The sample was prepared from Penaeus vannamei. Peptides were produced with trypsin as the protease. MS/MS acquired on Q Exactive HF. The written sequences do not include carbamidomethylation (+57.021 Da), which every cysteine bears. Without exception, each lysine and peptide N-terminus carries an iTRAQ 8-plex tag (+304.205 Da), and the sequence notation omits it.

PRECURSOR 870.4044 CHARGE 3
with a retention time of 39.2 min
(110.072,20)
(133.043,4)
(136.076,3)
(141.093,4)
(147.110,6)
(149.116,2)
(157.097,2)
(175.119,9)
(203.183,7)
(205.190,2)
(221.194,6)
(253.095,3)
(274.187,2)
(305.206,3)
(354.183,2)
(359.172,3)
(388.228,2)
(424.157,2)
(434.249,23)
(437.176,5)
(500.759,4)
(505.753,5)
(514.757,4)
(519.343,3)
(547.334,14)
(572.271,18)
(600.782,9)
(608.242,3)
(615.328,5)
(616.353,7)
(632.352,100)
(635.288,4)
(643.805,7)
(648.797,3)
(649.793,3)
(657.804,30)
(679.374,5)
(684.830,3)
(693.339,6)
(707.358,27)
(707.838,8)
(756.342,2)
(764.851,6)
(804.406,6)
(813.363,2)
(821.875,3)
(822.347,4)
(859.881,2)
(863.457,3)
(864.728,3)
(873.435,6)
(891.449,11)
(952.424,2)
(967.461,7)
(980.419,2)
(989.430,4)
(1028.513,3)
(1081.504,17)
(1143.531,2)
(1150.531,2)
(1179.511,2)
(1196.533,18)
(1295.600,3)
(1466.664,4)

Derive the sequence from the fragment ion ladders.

Charge 3+ and m/z 870.4044 put the neutral mass of the precursor at 2608.191 Da.

y ladder, starting at 19.018 for water plus a proton, read from the C-terminus:
y1 175.119: +156.101 = R
y2 274.187: +99.068 = V
y3 388.228: +114.041 = N
y5 632.352: +244.124 = a gap that may be F + P, or L/I + M (this step gives no order)
y7 804.406: +172.054 = a gap that may be D + G (this step gives no order)
y8 967.461: +163.055 = Y
y9 1081.504: +114.043 = N
y10 1196.533: +115.029 = possibly D
y11 1295.600: +99.067 = V
y13 1466.664: +171.064 = a gap that may be G + N (this step gives no order)
Last y ion to whole peptide (MH+): 1142.53 = an unread stretch

In the b series, reading runs from the N-terminus and begins at a proton (1.007):
b1 434.249: +433.242 = E with the terminal +304.21
b2 547.334: +113.085 = L/I
b3 707.358: +160.024 = C(+57.02)
b5 891.449: +184.091 = a gap that may be P + S (this step gives no order)
b6 1028.513: +137.064 = H
b7 1143.531: +115.018 = D

Together the steps give ELC[184.091]HD[171.064]V[115.029]NY[172.054][244.124]NVR, with each open stretch written as its mass. Each L may be isoleucine.

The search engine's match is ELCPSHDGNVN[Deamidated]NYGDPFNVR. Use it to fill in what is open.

The gap of 184.091 is PS, calculated 184.085.
The gap of 171.064 is GN, calculated 171.064.
The gap of 115.029 is N[Deamidated], calculated 115.027.
The gap of 172.054 is GD, calculated 172.048.
The gap of 244.124 is PF, calculated 244.121.
Total: 2608.192 Da calculated, 2608.191 Da from the precursor.

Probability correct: 99%
Identified fragments:
H immonium: 110.07
C(cam) immonium: 133.04
Y immonium: 136.08
y1: 175.12
internal-HD: 253.10
y2: 274.19
internal-PFN: 359.17
y3: 388.23
internal-HDGN: 424.16
b1: 434.25
internal-PSHD: 437.18
b6-18^2: 505.75
b6^2: 514.76
a2: 519.34
b2: 547.33
b7^2: 572.27
b8^2: 600.78
internal-PSHDGN: 608.24
y5-17: 615.33
y5: 632.35
b9-18^2: 648.80
b9^2: 657.80
a3: 679.37
b3: 707.36
b11-17^2: 756.34
b11^2: 764.85
y7: 804.41
b12-17^2: 813.36
b12^2: 821.88
y15^2: 859.88
a5: 863.46
precursor-17^3: 864.73
b5-18: 873.44
b5: 891.45
y8: 967.46
b15-18^2: 980.42
b15^2: 989.43
b6: 1028.51
y9: 1081.50
b7: 1143.53
y10-17: 1179.51
y10: 1196.53
y11: 1295.60
y13: 1466.66